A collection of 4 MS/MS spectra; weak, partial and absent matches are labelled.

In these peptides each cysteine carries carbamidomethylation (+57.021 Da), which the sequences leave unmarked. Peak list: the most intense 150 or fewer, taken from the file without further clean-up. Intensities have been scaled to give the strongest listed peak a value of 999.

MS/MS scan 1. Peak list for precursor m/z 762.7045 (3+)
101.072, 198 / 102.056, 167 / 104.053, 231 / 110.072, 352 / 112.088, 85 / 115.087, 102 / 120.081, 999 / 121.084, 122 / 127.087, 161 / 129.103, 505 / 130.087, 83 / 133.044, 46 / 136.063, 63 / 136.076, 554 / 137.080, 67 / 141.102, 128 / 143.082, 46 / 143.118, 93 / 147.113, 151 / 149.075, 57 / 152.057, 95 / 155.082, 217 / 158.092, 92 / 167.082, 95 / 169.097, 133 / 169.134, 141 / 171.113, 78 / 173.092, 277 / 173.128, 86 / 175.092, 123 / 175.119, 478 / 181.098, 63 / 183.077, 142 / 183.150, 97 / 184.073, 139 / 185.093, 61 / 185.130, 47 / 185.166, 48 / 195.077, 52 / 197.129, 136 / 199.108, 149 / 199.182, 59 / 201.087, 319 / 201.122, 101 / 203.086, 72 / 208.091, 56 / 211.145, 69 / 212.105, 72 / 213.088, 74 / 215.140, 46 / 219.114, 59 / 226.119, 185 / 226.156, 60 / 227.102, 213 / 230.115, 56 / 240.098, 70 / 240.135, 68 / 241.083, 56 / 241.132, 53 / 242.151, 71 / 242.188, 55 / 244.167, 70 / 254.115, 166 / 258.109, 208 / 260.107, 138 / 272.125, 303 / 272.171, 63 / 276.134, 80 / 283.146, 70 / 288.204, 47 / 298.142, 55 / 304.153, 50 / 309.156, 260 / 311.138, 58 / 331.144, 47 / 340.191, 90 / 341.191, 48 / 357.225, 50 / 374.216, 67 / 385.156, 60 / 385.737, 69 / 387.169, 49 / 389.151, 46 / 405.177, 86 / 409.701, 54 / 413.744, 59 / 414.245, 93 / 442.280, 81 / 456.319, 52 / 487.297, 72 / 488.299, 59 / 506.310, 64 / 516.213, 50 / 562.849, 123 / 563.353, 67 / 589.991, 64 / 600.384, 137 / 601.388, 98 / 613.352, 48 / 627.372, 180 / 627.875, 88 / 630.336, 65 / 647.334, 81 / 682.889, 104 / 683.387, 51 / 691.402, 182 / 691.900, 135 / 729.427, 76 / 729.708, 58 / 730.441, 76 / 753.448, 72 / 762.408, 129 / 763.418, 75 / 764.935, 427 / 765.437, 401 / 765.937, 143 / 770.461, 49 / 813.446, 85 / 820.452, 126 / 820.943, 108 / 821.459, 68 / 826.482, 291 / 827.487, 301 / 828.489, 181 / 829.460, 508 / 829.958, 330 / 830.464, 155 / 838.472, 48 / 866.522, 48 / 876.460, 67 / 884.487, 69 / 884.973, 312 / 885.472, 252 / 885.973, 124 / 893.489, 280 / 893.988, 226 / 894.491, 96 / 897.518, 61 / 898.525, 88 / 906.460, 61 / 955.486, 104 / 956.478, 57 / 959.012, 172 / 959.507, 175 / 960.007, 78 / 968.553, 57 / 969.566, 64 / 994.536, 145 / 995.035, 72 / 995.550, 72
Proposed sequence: EAAMQEFQELQLGLS[+79.9663]RLSR
Reliability: 60%
Close rivals: EAAMQEFQELQLGLSRLS[+79.9663]R (prob. 35%)
The doubt is over which residue is modified.
Precursor neutral mass: 2285.092 Da
Peak annotations for the first candidate:
imm F 120.081
y14-H3PO4++ 829.460
y1 175.119
y13-H3PO4++ 764.935
y13-H3PO4++ isotope 765.437
y14-H3PO4++ isotope 829.958
b2 201.087
b3 272.125
y15-H3PO4++ 893.489
a2 173.092
imm M 104.053
y15-H3PO4++ isotope 893.988
imm Q 101.072
y12-H3PO4++ 691.402
y11-H3PO4++ 627.372
y16-H3PO4++ isotope 959.507
y16-H3PO4++ 959.012
a1 102.056
b3-H2O 254.115
y14-H3PO4++ 2nd isotope 830.464
y17-H3PO4++ 994.536
y13-H3PO4++ 2nd isotope 765.937
b2-H2O 183.077
y12-H3PO4++ isotope 691.900
y10-H3PO4++ 562.849
imm F isotope 121.084
y15-H3PO4++ 2nd isotope 894.491
y1-NH3 158.092
y11-H3PO4++ isotope 627.875
internal QEF 405.177
imm R-NH3 112.088
y8-H3PO4++ 442.280
y16-H3PO4++ 2nd isotope 960.007
y17-H3PO4++ 2nd isotope 995.550
y17-H3PO4++ isotope 995.035
y7-H3PO4++ 385.737
y10-H3PO4++ isotope 563.353
y9-H3PO4++ 506.310
b4-H2O 385.156
y3-H2O 357.225
y7-H3PO4 770.461
internal QEF-H2O 387.169
internal AMQ 331.144
internal MQE 389.151

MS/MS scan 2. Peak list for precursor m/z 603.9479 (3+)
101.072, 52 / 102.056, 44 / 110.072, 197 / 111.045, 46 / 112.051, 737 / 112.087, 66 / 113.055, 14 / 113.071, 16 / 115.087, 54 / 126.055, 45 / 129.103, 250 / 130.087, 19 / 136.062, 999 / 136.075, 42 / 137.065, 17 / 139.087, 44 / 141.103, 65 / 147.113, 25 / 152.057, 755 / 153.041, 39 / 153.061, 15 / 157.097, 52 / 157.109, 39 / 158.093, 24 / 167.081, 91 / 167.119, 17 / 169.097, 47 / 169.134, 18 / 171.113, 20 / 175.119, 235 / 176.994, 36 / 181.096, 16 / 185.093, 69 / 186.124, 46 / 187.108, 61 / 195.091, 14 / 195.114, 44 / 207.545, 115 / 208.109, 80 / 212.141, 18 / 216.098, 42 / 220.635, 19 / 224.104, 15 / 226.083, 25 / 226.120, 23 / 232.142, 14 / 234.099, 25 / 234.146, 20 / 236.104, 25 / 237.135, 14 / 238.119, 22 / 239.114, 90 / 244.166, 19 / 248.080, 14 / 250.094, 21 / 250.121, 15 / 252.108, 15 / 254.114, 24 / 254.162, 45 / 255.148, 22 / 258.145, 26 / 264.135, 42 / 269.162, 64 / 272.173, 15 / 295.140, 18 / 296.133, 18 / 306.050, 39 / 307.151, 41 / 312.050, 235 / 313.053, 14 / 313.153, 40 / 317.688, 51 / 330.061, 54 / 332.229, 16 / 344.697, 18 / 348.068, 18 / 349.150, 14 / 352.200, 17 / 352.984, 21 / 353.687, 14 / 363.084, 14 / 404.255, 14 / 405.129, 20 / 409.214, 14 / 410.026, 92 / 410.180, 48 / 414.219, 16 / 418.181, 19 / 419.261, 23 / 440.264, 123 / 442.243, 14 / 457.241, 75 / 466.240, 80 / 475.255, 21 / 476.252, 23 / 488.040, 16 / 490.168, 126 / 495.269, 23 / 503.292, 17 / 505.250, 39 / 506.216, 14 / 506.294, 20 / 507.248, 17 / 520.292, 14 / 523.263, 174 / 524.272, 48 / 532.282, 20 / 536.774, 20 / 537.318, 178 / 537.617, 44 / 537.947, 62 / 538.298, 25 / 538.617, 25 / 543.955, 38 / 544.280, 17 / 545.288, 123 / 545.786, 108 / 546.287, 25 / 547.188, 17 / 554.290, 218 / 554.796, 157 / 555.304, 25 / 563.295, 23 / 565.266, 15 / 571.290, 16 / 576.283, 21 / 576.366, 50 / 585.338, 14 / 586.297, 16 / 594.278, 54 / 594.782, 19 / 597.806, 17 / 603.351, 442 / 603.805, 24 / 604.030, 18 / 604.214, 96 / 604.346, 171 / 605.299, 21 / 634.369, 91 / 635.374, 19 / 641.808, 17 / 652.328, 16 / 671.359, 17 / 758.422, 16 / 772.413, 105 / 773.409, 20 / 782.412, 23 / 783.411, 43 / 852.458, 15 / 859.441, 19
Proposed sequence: THGNLPSQSSS[+79.9663]PPPPAR
Reliability: 45%
Close rivals: THGNLPSQSS[+79.9663]SPPPPAR (prob. 25%); THGNLPSQS[+79.9663]SSPPPPAR (prob. 20%); THGNLPS[+79.9663]QSSSPPPPAR (prob. 5%)
The doubt is over which residue is modified.
Precursor neutral mass: 1808.822 Da
Peak annotations for the first candidate:
y1 175.119
imm H 110.072
y5 537.318
b5 523.263
y4 440.264
y6 634.369
b2 239.114
imm R-NH3 112.087
y5++ 269.162
imm Q 101.072
y6++ 317.688
b4 410.180
b5 isotope 524.272
y1-H2O 157.109
y1-NH3 158.093
a5 495.269
y4++ 220.635
y6 isotope 635.374
b3 296.133
y7-H3PO4++ 352.200
precursor-H3PO4+++ 571.290
y5-NH3 520.292

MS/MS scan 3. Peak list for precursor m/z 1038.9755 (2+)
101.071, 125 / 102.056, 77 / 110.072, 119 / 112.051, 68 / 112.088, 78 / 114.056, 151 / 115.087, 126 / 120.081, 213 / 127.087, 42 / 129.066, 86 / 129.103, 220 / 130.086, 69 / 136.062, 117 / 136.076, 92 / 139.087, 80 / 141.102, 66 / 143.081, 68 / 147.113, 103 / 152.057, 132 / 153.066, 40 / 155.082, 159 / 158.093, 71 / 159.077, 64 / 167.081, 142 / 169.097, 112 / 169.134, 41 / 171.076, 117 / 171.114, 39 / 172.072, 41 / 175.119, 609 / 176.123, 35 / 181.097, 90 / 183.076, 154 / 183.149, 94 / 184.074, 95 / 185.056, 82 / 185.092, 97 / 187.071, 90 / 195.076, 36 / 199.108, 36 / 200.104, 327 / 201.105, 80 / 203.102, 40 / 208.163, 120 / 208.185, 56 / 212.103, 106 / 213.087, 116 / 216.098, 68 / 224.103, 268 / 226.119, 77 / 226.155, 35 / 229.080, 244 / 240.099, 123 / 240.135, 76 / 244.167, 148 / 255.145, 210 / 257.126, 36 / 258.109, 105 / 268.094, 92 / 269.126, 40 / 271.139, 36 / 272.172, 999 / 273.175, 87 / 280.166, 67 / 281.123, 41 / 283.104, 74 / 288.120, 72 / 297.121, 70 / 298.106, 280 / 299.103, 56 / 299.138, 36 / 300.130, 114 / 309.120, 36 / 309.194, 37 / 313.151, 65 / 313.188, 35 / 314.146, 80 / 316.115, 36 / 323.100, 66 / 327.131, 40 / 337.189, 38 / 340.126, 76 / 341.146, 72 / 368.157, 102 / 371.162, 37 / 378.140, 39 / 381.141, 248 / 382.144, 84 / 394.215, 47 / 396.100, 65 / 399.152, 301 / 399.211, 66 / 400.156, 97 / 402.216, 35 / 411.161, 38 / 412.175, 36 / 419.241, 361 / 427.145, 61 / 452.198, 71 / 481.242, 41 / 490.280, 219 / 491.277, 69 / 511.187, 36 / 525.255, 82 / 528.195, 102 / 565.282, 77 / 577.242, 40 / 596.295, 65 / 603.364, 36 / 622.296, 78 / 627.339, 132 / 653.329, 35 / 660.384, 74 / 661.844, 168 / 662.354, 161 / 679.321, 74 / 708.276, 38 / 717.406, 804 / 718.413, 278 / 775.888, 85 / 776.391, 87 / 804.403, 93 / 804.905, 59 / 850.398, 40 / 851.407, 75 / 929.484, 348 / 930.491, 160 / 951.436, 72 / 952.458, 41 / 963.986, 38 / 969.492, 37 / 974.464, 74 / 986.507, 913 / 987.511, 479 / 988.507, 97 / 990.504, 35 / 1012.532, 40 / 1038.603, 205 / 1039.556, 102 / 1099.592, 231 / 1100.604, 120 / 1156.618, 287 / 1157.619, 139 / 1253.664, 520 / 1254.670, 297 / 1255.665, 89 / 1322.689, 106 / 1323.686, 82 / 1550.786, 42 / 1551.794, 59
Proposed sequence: AQNGGPMS[+79.9663]PGLGPDGGLAFPR with an M+1 precursor
Reliability: 99%
Close rivals: none
Monoisotopic mass: 2074.9296 Da
Explained intensity: 57%
Precursor neutral mass: 2075.936 Da (M+1 peak)
Order taken from the database: A1-Q2, G4-S8, P13-D14
Peak annotations:
y2 272.172
y10 986.507
y7 717.406
y1 175.119
y13 1253.664
y10 isotope 987.511
y3 419.241
y9 929.484
b2 200.104
y13 isotope 1254.670
y12 1156.618
y7 isotope 718.413
y11 1099.592
y4 490.280
imm F 120.081
y2-NH3 255.145
y14-H3PO4++ 661.844
y14-H3PO4++ isotope 662.354
y9 isotope 930.491
internal GP 155.082
b2-NH3 183.076
y12 isotope 1157.619
y13++ 627.339
imm Q 101.071
y11 isotope 1100.604
internal PD 213.087
internal QNG 300.130
internal GGP 212.103
y14-H3PO4 1322.689
y10 2nd isotope 988.507
internal PD-CO 185.092
y17-H3PO4++ 804.403
y13 2nd isotope 1255.665
y2 isotope 273.175
y16-H3PO4++ isotope 776.391
y16-H3PO4++ 775.888
y14-H3PO4 isotope 1323.686
b3 314.146
b2 isotope 201.105
imm R-NH3 112.088
y6 660.384
y1-NH3 158.093
b3-NH3 297.121
y4 isotope 491.277
internal PMS[+79.9663] 396.100
y17-H3PO4++ isotope 804.905
y16-H3PO4 isotope 1551.794
internal GP-CO 127.087
y16-H3PO4 1550.786
internal NG 172.072
internal GPDG 327.131
internal GL 171.114
b5-NH3 411.161
y5 603.364
y1 isotope 176.123
y3-NH3 402.216

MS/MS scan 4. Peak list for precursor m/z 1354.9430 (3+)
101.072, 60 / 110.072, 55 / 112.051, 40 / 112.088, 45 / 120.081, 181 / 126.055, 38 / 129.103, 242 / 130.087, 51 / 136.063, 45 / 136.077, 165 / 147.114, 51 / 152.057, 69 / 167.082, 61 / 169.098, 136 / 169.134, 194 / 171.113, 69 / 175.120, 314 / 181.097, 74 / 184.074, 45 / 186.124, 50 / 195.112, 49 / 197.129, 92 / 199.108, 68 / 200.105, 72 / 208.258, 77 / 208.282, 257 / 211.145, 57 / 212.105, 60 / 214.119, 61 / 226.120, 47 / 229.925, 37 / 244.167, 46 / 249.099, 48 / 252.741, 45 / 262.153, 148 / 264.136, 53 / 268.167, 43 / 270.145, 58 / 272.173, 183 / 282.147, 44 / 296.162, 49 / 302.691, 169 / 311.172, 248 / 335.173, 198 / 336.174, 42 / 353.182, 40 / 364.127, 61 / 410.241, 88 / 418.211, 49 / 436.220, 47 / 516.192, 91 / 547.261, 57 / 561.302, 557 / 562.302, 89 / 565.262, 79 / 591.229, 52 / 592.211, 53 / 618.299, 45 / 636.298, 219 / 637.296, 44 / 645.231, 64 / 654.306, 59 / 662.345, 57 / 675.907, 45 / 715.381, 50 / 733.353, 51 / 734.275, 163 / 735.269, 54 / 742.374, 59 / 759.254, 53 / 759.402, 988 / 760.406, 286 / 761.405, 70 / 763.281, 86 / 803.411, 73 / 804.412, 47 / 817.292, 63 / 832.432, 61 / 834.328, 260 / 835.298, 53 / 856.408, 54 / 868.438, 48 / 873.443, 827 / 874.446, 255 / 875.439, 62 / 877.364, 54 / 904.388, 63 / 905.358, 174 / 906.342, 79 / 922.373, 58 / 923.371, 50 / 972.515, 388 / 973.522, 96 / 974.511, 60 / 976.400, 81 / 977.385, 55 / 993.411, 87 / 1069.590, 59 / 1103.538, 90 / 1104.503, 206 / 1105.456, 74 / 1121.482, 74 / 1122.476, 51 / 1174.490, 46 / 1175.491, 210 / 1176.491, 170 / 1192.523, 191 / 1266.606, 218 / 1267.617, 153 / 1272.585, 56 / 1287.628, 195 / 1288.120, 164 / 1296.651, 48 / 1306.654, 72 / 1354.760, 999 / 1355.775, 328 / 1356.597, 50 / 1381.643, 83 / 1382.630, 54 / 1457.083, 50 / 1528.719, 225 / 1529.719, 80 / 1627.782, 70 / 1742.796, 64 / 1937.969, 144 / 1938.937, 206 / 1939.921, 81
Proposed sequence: not identified
Precursor neutral mass: 4061.807 Da

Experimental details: Sample origin: Neurospora crassa. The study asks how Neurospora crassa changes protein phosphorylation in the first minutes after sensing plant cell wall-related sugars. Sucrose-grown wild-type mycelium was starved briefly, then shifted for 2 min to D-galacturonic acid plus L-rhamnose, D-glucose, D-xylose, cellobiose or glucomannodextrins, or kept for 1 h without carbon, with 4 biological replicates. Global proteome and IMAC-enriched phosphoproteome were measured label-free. MS/MS acquired on Q Exactive.